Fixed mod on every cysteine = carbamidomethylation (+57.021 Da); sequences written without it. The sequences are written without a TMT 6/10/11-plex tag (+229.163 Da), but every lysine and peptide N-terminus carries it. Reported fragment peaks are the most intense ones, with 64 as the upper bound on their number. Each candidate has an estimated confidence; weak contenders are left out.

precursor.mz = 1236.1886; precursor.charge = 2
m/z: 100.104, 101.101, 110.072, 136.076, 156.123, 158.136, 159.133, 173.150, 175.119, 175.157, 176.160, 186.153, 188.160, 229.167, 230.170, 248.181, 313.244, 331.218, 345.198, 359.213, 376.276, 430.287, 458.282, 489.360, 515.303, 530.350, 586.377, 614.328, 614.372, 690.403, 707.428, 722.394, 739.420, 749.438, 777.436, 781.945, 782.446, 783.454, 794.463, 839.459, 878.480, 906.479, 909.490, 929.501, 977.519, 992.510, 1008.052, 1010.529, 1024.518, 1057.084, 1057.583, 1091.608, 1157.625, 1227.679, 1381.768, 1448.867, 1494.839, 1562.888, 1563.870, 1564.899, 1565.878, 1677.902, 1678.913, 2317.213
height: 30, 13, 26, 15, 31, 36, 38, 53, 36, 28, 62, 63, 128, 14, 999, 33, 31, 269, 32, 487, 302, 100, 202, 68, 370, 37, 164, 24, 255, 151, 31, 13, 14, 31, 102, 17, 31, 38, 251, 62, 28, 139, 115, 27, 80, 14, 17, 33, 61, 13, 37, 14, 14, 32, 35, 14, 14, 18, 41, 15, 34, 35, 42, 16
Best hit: EVGVYEALKDDSW(+31.99)LK
Match confidence: probable
Could also be: none
Elemental formula: C104[13C]12H182N21[15N]3O34 | Monoisotopic mass: 2470.3564 Da | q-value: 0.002 | Stretches of unproven order: none
Peaks accounted for:
376.276  y1 +K
489.360  y2 +L
707.428  y3 +W(+31.99)
794.463  y4 +S
909.490  y5 +D
1024.518  y6 +D
1381.768  y7 +K
783.454  y9++ +AL
929.501  y11++ +YE
1057.084  y14++ +VGV
359.213  b1 +E
458.282  b2 +V
515.303  b3 +G
614.372  b4 +V
777.436  b5 +Y
906.479  b6 +E
977.519  b7 +A
1562.888  b10 +LKD
781.945  b10++
1677.902  b11 +D
839.459  b11++
690.403  y3-NH3
739.420  y8-NH3++
331.218  a1
430.287  a2
586.377  a4
749.438  a5
878.480  a6
1227.679  prec-NH3++
136.076  imm. Y
230.170  intact tag
782.446  b10++ M+1
1678.913  b11 M+1

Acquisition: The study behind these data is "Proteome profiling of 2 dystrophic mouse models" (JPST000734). Species sampled: Mus musculus. Digest: trypsin. The mass spectrometer used was Q Exactive, with HCD as the fragmentation method.